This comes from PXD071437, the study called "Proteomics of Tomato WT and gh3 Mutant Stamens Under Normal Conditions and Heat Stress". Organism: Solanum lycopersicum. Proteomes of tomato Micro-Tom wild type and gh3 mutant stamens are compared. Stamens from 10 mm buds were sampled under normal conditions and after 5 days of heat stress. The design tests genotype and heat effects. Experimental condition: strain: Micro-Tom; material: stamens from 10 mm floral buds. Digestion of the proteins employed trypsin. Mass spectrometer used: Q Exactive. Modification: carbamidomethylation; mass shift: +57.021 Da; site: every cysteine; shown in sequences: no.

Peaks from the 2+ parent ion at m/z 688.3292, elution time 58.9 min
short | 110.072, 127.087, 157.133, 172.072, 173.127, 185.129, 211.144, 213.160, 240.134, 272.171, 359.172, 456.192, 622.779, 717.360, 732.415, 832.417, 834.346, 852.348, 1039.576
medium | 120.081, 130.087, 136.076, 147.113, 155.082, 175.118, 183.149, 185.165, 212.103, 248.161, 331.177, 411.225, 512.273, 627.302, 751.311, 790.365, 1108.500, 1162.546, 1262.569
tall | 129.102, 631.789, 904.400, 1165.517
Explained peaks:
ion	m/z
y1	147.113
y2	248.161
y3	411.225
y4	512.273
y5	627.302
y6	790.365
y7	904.400
y9	1108.500
y10	1165.517
y11	1262.569
y11 2+	631.789
b2	211.144
y1-H2O	129.102
y1-NH3	130.087
y11-H2O 2+	622.779
a2	183.149
internal PG-CO	127.087
internal PG	155.082
internal PGG	212.103
internal PGGF	359.172
immonium F	120.081
immonium Y	136.076
Possible identities:
- IPGGFNYDTYTK (firm, 99%)
Modified residues: none | Mass error: -1.3 ppm | Intensity explained: 75% | Cleavages seen: 10 of 11 | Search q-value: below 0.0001 | From protein: UDP-arabinopyranose mutase (A0A3Q7G570) | Position in protein: 52-63 | Organism: Solanum lycopersicum | Precursor neutral mass: 1374.644 Da